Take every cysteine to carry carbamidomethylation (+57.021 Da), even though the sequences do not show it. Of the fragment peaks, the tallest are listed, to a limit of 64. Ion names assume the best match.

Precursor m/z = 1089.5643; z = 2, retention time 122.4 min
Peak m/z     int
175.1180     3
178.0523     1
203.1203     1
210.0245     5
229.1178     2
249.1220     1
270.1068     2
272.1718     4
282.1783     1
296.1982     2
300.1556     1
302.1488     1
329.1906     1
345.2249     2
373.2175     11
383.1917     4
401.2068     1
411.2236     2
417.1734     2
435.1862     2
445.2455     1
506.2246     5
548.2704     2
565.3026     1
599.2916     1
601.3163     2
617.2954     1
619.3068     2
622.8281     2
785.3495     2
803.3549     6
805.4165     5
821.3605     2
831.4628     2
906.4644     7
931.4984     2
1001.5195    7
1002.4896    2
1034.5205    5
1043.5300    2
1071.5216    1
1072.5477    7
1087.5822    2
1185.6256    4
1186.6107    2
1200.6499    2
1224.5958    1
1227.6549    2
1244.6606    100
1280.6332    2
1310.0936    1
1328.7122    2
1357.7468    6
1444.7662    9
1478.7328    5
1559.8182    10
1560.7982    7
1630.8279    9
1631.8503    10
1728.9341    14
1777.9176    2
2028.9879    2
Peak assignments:
175.1180 → y1
272.1718 → y2
373.2175 → y3
805.4165 → y7
906.4644 → y8
1034.5205 → y9
1244.6606 → y11
622.8281 → y11²⁺
1357.7468 → y12
1444.7662 → y13
1559.8182 → y14
1630.8279 → y15
1777.9176 → y16
229.1178 → b2
300.1556 → b3
401.2068 → b4
548.2704 → b5
619.3068 → b6
821.3605 → b8
565.3026 → y10-H2O²⁺
1227.6549 → y11-NH3
383.1917 → b4-H2O
803.3549 → b8-H2O
249.1220 → int. TF
435.1862 → int. DATF
Possible sequences: {"LDATFADSIPLQTGFLDTPR": "90%"}
Molecular formula: C98H152N24O32; Error: +6.2 ppm; Share of listed intensity explained: 64%; From protein: Probable amino acid binding protein (PA3865, Q9HXE1); Location: 180-199; Organism: Pseudomonas aeruginosa; Precursor neutral mass: 2177.114 Da; Stretches of unproven order: L1-D2, P10-L11, G14-D17

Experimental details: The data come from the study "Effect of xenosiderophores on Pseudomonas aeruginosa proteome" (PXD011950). Organism(s): Pseudomonas aeruginosa PAO1. Experimental condition: strain: PAO1; material: cell lysate; medium: iron-starvation medium. Digest: trypsin. Data were collected on Q Exactive.